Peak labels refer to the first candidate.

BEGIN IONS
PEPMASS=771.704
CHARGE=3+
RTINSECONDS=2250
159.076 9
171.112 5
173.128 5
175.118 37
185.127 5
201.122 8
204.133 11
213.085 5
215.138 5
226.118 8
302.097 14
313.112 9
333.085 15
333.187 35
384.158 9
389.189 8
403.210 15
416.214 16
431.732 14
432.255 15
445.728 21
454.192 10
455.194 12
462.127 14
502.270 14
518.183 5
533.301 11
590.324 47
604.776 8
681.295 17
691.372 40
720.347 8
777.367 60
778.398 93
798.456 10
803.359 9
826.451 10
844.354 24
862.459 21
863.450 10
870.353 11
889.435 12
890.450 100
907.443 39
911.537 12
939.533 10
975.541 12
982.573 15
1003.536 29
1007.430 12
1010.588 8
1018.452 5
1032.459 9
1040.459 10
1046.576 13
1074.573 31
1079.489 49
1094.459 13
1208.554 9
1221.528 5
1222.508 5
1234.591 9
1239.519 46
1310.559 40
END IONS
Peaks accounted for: 175.118 y1+ +R, 333.187 y3+ +GT, 432.255 y4+ +V, 533.301 y5+ +T, 590.324 y6+ +G, 691.372 y7+ +T, 778.398 y8+ +S, 907.443 y9+ +E, 1079.489 y10+ +D[+57.0215], 1239.519 y11+ +C[+57.0215], 1310.559 y12+ +A, 403.210 b3+ +M[+15.9949]VR, 720.347 b6+ +PGY, 777.367 b7+ +G, 389.189 b7++, 890.450 b8+ +L, 445.728 b8++, 1003.536 b9+ +L, 502.270 b9++, 1074.573 b10+ +A, 1234.591 b11+ +C[+57.0215], 889.435 y9-H2O+, 826.451 b8-CH4SO+, 939.533 b9-CH4SO+, 803.359 b14-NH3++, 862.459 a8+, 975.541 a9+, 1046.576 a10+, 159.076 int TG, 171.112 int GL, 173.128 int TV-CO, 185.127 int LA, 201.122 int TV, 302.097 int D[+57.0215]E, 333.085 int C[+57.0215]D[+57.0215], 462.127 int C[+57.0215]D[+57.0215]E
Plausible peptides: {"M[+15.9949]VRPGYGLLAC[+57.0215]D[+57.0215]ESTGTVGTR": "85%", "MVRP[+15.9949]GYGLLAC[+57.0215]D[+57.0215]ESTGTVGTR": "5%"}
The site of the modification is ambiguous.
Molecular formula: C95H157N29O34S2 | Monoisotopic mass: 2312.0889 Da | Explained intensity: 76% | Protein match: fructose-bisphosphate aldolase (PTTT1_LOCUS32960, A0A8J9X6Q1) | Location: 60-80 | Taxon: Phaeodactylum tricornutum | Precursor neutral mass: 2312.090 Da | Stretches of unproven order: M1-R3, P4-Y6, G19-T20

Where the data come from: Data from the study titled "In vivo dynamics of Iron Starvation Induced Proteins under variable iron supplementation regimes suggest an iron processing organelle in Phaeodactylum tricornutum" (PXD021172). The sample analysed here came from Phaeodactylum tricornutum. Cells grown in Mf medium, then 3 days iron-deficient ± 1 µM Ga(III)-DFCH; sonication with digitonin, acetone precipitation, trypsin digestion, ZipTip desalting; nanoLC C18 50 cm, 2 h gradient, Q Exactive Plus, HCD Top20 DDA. Experimental condition: material: cells. The digest was prepared with trypsin. The instrument in this experiment was Q Exactive Plus.